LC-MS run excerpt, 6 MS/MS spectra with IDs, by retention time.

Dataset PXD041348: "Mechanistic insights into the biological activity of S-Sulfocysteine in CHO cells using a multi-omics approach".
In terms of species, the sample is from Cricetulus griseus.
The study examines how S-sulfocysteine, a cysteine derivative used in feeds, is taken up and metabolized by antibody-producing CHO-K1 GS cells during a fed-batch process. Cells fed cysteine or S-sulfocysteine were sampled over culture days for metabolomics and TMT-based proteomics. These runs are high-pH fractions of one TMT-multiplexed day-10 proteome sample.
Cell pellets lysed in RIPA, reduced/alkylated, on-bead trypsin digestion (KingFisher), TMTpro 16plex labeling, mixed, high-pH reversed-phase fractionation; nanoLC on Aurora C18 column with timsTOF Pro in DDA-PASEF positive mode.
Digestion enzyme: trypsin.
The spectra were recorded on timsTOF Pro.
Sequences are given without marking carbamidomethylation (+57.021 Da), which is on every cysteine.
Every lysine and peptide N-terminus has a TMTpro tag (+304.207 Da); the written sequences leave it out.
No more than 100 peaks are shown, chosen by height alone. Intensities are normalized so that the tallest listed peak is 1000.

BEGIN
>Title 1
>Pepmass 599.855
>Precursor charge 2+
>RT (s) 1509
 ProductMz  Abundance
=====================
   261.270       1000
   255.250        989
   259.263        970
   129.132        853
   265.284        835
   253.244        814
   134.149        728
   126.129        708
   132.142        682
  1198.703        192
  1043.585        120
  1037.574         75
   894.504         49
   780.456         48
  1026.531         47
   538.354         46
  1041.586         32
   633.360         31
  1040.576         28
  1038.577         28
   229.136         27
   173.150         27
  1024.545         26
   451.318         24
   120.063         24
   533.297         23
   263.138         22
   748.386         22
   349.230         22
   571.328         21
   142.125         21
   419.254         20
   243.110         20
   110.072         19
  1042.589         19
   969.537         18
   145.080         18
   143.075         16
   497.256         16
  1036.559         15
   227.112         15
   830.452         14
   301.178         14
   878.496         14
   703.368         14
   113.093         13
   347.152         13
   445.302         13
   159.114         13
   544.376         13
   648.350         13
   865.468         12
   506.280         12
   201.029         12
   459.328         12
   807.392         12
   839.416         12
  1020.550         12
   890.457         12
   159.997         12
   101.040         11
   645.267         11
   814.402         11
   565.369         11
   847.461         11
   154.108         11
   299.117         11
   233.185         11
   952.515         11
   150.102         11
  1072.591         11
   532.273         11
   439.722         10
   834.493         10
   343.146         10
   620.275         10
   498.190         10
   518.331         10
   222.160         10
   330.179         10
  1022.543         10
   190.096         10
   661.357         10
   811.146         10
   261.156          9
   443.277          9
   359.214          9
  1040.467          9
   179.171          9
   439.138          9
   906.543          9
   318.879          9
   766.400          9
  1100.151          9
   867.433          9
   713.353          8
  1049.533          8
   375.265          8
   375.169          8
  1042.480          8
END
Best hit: GGNGASK
ID confidence: 90%
Mods: only the fixed ones; Monoisotopic mass: 1197.6963 Da; From protein: Uncharacterized protein (I79_012702, G3HPI9); Residues whose order the peaks leave open: G1-G2, G4-A5
Peak identities: 129.132 (reporter ion); 134.149 (reporter ion); 126.129 (reporter ion); 132.142 (reporter ion); 1198.703 (parent); 780.456 (y5); 538.354 (y2); 633.360 (a5); 451.318 (y1); 533.297 (b3); 748.386 (b6); 419.254 (b2); 661.357 (b5)

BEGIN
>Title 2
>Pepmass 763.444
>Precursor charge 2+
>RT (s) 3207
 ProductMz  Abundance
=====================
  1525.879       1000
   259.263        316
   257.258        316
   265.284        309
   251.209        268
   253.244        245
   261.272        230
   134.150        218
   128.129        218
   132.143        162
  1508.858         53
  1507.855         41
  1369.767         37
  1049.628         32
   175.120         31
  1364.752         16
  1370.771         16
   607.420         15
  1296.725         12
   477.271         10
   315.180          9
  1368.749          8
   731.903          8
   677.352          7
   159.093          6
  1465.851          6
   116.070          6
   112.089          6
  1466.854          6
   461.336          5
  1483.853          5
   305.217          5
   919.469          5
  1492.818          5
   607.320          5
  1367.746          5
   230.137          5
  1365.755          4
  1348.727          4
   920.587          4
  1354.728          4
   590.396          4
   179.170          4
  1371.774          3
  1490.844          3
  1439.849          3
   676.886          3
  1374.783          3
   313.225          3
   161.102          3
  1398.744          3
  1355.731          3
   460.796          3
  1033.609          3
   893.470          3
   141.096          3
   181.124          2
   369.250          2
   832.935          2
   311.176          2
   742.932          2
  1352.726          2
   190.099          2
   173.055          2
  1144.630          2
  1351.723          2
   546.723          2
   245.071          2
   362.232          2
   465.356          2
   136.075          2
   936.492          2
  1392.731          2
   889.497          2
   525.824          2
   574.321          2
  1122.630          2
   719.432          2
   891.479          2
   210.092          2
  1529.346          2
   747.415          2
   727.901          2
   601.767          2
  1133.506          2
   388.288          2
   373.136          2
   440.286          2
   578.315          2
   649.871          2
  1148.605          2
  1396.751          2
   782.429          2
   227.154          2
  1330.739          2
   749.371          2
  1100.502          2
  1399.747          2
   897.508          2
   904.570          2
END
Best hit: GDEALEKR
ID confidence: 90%
Mods: only the fixed ones; Monoisotopic mass: 1524.8757 Da; Residues whose order the peaks leave open: L5-E6
Peak identities: 1525.879 (parent); 134.150 (reporter ion); 128.129 (reporter ion); 132.143 (reporter ion); 1049.628 (y6); 175.120 (y1); 607.420 (y2); 477.271 (b2); 677.352 (b4); 305.217 (tag ion); 919.469 (b6); 920.587 (y5); 590.396 (y2-NH3); 460.796 (y5 2+); 362.232 (b1); 574.321 (y7-NH3 2+); 719.432 (y3-NH3); 891.479 (a6); 578.315 (a3)

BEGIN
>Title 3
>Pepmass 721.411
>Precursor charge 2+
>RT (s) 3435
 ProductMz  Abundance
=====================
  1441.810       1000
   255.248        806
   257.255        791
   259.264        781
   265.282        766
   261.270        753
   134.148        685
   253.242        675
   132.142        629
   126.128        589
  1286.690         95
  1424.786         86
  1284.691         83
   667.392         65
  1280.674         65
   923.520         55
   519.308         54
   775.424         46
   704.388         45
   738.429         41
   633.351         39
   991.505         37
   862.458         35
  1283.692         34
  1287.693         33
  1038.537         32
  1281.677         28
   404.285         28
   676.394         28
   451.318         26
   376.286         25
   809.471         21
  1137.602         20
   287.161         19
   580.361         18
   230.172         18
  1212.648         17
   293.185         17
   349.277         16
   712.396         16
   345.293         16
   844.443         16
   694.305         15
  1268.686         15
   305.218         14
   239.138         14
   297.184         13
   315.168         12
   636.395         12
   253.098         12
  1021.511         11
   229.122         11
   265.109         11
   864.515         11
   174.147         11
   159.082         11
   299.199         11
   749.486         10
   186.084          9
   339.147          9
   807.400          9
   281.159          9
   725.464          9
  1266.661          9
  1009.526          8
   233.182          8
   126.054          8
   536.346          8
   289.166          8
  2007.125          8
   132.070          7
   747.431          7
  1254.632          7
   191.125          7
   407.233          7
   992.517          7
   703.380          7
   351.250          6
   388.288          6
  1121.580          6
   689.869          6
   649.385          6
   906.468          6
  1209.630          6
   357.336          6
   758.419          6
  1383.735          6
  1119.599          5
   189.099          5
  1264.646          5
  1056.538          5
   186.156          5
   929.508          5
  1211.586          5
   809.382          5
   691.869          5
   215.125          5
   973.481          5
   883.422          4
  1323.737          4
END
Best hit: VDNAASEK
ID confidence: 90%
Mods: only the fixed ones; Monoisotopic mass: 1440.8070 Da; Residues whose order the peaks leave open: none
Peak identities: 1441.810 (parent); 134.148 (reporter ion); 132.142 (reporter ion); 126.128 (reporter ion); 667.392 (y3); 519.308 (b2); 775.424 (b5); 704.388 (b4); 738.429 (y4); 633.351 (b3); 991.505 (b7); 862.458 (b6); 1038.537 (y7); 404.285 (b1); 676.394 (a4); 451.318 (y1); 376.286 (a1); 809.471 (y5); 580.361 (y2); 844.443 (b6-H2O); 1021.511 (y7-NH3); 747.431 (a5); 992.517 (b7 iso1); 649.385 (y3-H2O); 973.481 (b7-H2O)

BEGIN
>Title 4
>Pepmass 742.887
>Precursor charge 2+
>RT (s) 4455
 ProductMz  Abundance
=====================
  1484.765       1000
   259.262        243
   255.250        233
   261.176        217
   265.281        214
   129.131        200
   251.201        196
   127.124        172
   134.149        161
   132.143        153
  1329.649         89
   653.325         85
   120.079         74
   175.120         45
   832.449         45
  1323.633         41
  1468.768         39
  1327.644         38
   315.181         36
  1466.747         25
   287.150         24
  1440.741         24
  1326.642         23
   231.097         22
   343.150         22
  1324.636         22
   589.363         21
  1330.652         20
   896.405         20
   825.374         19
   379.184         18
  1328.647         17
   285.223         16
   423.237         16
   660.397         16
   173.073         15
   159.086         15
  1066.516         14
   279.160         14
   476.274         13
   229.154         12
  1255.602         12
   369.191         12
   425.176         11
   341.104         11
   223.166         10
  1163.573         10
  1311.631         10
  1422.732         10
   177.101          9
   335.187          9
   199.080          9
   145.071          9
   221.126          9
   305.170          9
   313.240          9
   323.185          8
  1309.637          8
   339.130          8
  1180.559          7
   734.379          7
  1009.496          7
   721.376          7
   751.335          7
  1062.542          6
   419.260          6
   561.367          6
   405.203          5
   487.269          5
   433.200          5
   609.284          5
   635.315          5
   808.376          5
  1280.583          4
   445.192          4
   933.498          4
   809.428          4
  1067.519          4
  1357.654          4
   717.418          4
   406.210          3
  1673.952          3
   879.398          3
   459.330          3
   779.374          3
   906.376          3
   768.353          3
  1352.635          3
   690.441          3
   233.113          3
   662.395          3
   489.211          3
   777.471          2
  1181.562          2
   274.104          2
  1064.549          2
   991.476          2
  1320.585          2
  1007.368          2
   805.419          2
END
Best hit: NGLAGDTETFR
ID confidence: 90%
Mods: only the fixed ones; Monoisotopic mass: 1483.7592 Da; Residues whose order the peaks leave open: none
Peak identities: 1484.765 (parent); 129.131 (reporter ion); 127.124 (reporter ion); 134.149 (reporter ion); 132.143 (reporter ion); 653.325 (y5); 120.079 (imm F); 175.120 (y1); 832.449 (b6); 589.363 (b3); 896.405 (y8); 825.374 (y7); 423.237 (y3); 660.397 (b4); 1066.516 (y10); 476.274 (b2); 1163.573 (b9); 734.379 (parent-NH3 2+); 1009.496 (y9); 751.335 (y6-NH3); 1062.542 (b8); 419.260 (b1); 561.367 (a3); 635.315 (y5-H2O); 933.498 (b7); 1067.519 (y10 iso1); 717.418 (b5); 879.398 (y8-NH3); 768.353 (y6); 991.476 (y9-H2O)

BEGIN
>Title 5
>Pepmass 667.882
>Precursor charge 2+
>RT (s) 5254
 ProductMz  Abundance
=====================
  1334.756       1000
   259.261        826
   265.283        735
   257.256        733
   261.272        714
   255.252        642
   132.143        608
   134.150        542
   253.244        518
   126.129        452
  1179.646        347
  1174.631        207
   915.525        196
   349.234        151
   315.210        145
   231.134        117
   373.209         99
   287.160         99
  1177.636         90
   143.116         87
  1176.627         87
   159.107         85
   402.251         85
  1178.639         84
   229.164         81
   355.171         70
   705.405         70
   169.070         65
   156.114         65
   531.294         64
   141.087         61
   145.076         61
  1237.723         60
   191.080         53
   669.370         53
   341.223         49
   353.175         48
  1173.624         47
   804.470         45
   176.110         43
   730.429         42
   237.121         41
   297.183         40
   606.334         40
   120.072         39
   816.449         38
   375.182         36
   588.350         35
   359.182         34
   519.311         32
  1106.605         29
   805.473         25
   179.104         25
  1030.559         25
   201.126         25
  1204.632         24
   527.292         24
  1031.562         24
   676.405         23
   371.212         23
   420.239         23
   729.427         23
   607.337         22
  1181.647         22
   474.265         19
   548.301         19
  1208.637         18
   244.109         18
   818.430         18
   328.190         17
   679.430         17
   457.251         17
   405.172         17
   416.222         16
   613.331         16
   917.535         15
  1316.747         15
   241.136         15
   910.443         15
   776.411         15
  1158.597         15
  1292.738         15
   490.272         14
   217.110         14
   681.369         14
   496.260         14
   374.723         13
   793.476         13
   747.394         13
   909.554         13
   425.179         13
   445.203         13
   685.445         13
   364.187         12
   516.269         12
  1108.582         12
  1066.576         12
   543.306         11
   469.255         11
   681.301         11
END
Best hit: DVSVVEGGLR
ID confidence: 90%
Mods: only the fixed ones; Monoisotopic mass: 1333.7526 Da; Residues whose order the peaks leave open: G7-R10
Peak identities: 1334.756 (parent); 132.143 (reporter ion); 134.150 (reporter ion); 126.129 (reporter ion); 915.525 (y9); 402.251 (y4); 705.405 (b4); 531.294 (y5); 804.470 (b5); 606.334 (b3); 816.449 (y8); 519.311 (b2); 805.473 (b5 iso1); 420.239 (b1); 729.427 (y7); 607.337 (b3 iso1); 613.331 (y6-NH3)

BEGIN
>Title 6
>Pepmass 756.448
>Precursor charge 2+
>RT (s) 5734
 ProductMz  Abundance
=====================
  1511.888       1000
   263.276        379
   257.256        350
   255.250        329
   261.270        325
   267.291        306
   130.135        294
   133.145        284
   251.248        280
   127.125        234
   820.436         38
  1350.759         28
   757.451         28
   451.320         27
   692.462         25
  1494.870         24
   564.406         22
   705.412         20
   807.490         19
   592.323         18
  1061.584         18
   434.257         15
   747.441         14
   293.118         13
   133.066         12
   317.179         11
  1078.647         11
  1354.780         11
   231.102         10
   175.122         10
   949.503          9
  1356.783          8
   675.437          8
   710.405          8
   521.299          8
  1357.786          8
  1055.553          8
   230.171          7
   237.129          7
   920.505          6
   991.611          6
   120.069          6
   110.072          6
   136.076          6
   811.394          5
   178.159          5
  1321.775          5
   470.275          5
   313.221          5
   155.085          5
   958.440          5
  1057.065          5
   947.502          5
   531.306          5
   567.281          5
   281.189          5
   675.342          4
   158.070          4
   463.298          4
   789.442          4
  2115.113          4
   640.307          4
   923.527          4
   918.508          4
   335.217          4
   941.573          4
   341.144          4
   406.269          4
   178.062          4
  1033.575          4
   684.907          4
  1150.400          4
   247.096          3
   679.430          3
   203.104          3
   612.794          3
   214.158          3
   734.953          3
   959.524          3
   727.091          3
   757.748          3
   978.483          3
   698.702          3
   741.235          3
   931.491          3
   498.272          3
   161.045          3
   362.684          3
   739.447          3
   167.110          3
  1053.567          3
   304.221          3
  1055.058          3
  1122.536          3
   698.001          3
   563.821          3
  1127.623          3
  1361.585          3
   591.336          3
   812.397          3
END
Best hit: ESALDQLK
ID confidence: 90%
Mods: only the fixed ones; Monoisotopic mass: 1510.8852 Da; Residues whose order the peaks leave open: none
Peak identities: 1511.888 (parent); 130.135 (reporter ion); 133.145 (reporter ion); 127.125 (reporter ion); 820.436 (b5); 451.320 (y1); 692.462 (y3); 564.406 (y2); 705.412 (b4); 807.490 (y4); 592.323 (b3); 1061.584 (b7); 434.257 (b1); 747.441 (parent-H2O 2+); 1078.647 (y7); 675.437 (y3-NH3); 991.611 (y6); 531.306 (y7-NH3 2+)